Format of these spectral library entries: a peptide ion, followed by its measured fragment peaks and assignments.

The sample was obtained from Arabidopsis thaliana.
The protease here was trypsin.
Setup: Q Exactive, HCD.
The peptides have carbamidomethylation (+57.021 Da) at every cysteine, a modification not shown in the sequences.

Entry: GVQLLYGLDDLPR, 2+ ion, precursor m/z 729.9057
MZ: 101.071; abundance: 25; assignment: Imm-Q
MZ: 120.081; abundance: 36
MZ: 129.103; abundance: 34; assignment: a2
MZ: 136.076; abundance: 18; assignment: Imm-Y
MZ: 147.113; abundance: 4
MZ: 157.098; abundance: 22; assignment: b2
MZ: 171.114; abundance: 5; assignment: GL internal
MZ: 173.129; abundance: 3
MZ: 173.426; abundance: 7
MZ: 175.119; abundance: 8; assignment: y1
MZ: 181.098; abundance: 10
MZ: 185.093; abundance: 3
MZ: 191.118; abundance: 5
MZ: 196.146; abundance: 3
MZ: 197.129; abundance: 6
MZ: 199.109; abundance: 5
MZ: 199.181; abundance: 4; assignment: LL-CO internal
MZ: 201.124; abundance: 4
MZ: 214.156; abundance: 11; assignment: QL-CO internal
MZ: 223.108; abundance: 3
MZ: 224.139; abundance: 3
MZ: 226.119; abundance: 4
MZ: 227.176; abundance: 5; assignment: LL internal
MZ: 228.136; abundance: 4; assignment: VQ internal
MZ: 242.151; abundance: 11; assignment: QL internal
MZ: 255.146; abundance: 13; assignment: y2-NH3
MZ: 261.157; abundance: 10
MZ: 270.182; abundance: 4
MZ: 272.172; abundance: 21; assignment: y2
MZ: 280.166; abundance: 8
MZ: 285.156; abundance: 85; assignment: b3
MZ: 334.178; abundance: 3; assignment: LYG internal
MZ: 338.208; abundance: 5
MZ: 353.219; abundance: 10
MZ: 355.232; abundance: 6
MZ: 367.196; abundance: 6
MZ: 370.248; abundance: 6; assignment: a4
MZ: 376.182; abundance: 4
MZ: 385.257; abundance: 42; assignment: y3
MZ: 395.227; abundance: 5
MZ: 398.241; abundance: 32; assignment: b4
MZ: 466.304; abundance: 7
MZ: 480.282; abundance: 3
MZ: 483.332; abundance: 5; assignment: a5
MZ: 487.225; abundance: 3
MZ: 500.284; abundance: 29; assignment: y4
MZ: 511.326; abundance: 8; assignment: b5
MZ: 516.284; abundance: 4
MZ: 558.294; abundance: 3
MZ: 574.252; abundance: 3
MZ: 615.312; abundance: 14; assignment: y5
MZ: 617.325; abundance: 4
MZ: 618.331; abundance: 4
MZ: 628.358; abundance: 3
MZ: 629.362; abundance: 3
MZ: 642.856; abundance: 5; assignment: y11-H2O++
MZ: 646.379; abundance: 3
MZ: 660.815; abundance: 5
MZ: 661.312; abundance: 8
MZ: 704.297; abundance: 3
MZ: 785.418; abundance: 74; assignment: y7
MZ: 948.481; abundance: 100; assignment: y8
MZ: 1061.568; abundance: 40; assignment: y9
MZ: 1174.652; abundance: 15; assignment: y10
Estimated confidence: 99%

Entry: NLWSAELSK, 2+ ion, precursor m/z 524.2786
MZ: 102.055; abundance: 12; assignment: Imm-E
MZ: 120.081; abundance: 36
MZ: 129.103; abundance: 56; assignment: y1-H2O
MZ: 130.086; abundance: 15; assignment: y1-NH3
MZ: 136.076; abundance: 23
MZ: 141.103; abundance: 8
MZ: 143.118; abundance: 7
MZ: 147.113; abundance: 31; assignment: y1
MZ: 155.118; abundance: 14
MZ: 159.092; abundance: 58; assignment: Imm-W
MZ: 159.113; abundance: 20
MZ: 169.134; abundance: 9
MZ: 170.060; abundance: 7
MZ: 173.423; abundance: 17
MZ: 173.442; abundance: 7
MZ: 175.120; abundance: 10
MZ: 183.113; abundance: 18
MZ: 185.165; abundance: 37
MZ: 187.108; abundance: 8
MZ: 200.140; abundance: 100; assignment: a2
MZ: 201.124; abundance: 17
MZ: 207.113; abundance: 30
MZ: 213.161; abundance: 26
MZ: 217.082; abundance: 10
MZ: 217.117; abundance: 11; assignment: y2-NH3
MZ: 217.139; abundance: 10
MZ: 218.150; abundance: 40
MZ: 228.135; abundance: 17; assignment: b2
MZ: 229.118; abundance: 7
MZ: 229.156; abundance: 7
MZ: 234.145; abundance: 12; assignment: y2
MZ: 245.076; abundance: 11
MZ: 247.107; abundance: 12
MZ: 280.130; abundance: 8
MZ: 288.118; abundance: 10; assignment: SAE internal
MZ: 292.167; abundance: 13
MZ: 307.145; abundance: 7
MZ: 317.219; abundance: 26
MZ: 320.116; abundance: 12
MZ: 321.110; abundance: 31
MZ: 328.188; abundance: 12
MZ: 338.135; abundance: 17
MZ: 344.144; abundance: 9
MZ: 347.229; abundance: 11; assignment: y3
MZ: 390.210; abundance: 17
MZ: 416.288; abundance: 16
MZ: 420.227; abundance: 7
MZ: 474.204; abundance: 7
MZ: 476.273; abundance: 7; assignment: y4
MZ: 486.306; abundance: 8
MZ: 545.325; abundance: 10
MZ: 547.313; abundance: 10; assignment: y5
MZ: 601.328; abundance: 12
MZ: 634.343; abundance: 41; assignment: y6
MZ: 637.300; abundance: 7
MZ: 660.358; abundance: 17
MZ: 666.328; abundance: 9
MZ: 694.322; abundance: 20
MZ: 731.410; abundance: 15
MZ: 779.407; abundance: 7
MZ: 807.410; abundance: 8
MZ: 820.422; abundance: 48; assignment: y7
MZ: 922.444; abundance: 11
MZ: 1051.483; abundance: 8
Estimated confidence: 99%

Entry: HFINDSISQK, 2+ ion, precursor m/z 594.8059
MZ: 101.071; abundance: 13; assignment: Imm-Q
MZ: 110.072; abundance: 100; assignment: Imm-H
MZ: 120.081; abundance: 40; assignment: Imm-F
MZ: 129.103; abundance: 38; assignment: y1-H2O
MZ: 130.086; abundance: 19; assignment: y1-NH3
MZ: 136.075; abundance: 10
MZ: 143.082; abundance: 9
MZ: 143.118; abundance: 5
MZ: 147.113; abundance: 30; assignment: y1
MZ: 150.058; abundance: 5
MZ: 156.077; abundance: 18
MZ: 159.113; abundance: 17
MZ: 161.129; abundance: 10
MZ: 166.087; abundance: 5
MZ: 173.431; abundance: 37
MZ: 175.119; abundance: 9
MZ: 187.108; abundance: 10
MZ: 187.145; abundance: 37
MZ: 201.088; abundance: 14
MZ: 212.119; abundance: 5
MZ: 214.119; abundance: 16
MZ: 215.140; abundance: 12
MZ: 216.099; abundance: 5; assignment: SQ internal
MZ: 228.135; abundance: 9; assignment: IN internal
MZ: 229.155; abundance: 33
MZ: 231.098; abundance: 18
MZ: 240.135; abundance: 5
MZ: 253.119; abundance: 9
MZ: 257.140; abundance: 58; assignment: a2
MZ: 260.198; abundance: 12
MZ: 269.161; abundance: 12
MZ: 275.172; abundance: 5; assignment: y2
MZ: 285.135; abundance: 71; assignment: b2
MZ: 288.120; abundance: 5
MZ: 297.126; abundance: 30
MZ: 301.129; abundance: 5
MZ: 324.130; abundance: 10
MZ: 327.204; abundance: 11
MZ: 336.138; abundance: 21
MZ: 343.162; abundance: 9; assignment: IND internal
MZ: 362.204; abundance: 42; assignment: y3
MZ: 380.208; abundance: 17; assignment: b3-H2O
MZ: 398.217; abundance: 11; assignment: b3
MZ: 407.268; abundance: 11
MZ: 412.181; abundance: 10
MZ: 417.215; abundance: 11
MZ: 430.196; abundance: 12; assignment: INDS internal
MZ: 546.249; abundance: 16
MZ: 547.274; abundance: 5
MZ: 559.253; abundance: 5
MZ: 562.320; abundance: 11; assignment: y5
MZ: 627.290; abundance: 11; assignment: b5
MZ: 675.292; abundance: 5
MZ: 677.350; abundance: 11; assignment: y6
MZ: 696.316; abundance: 15; assignment: b6-H2O
MZ: 714.322; abundance: 24; assignment: b6
MZ: 774.360; abundance: 9; assignment: y7-NH3
MZ: 791.391; abundance: 13; assignment: y7
MZ: 845.399; abundance: 6
MZ: 861.465; abundance: 5
MZ: 896.431; abundance: 10; assignment: b8-H2O
MZ: 904.473; abundance: 29; assignment: y8
MZ: 974.437; abundance: 16
MZ: 1051.538; abundance: 24; assignment: y9
Estimated confidence: 99%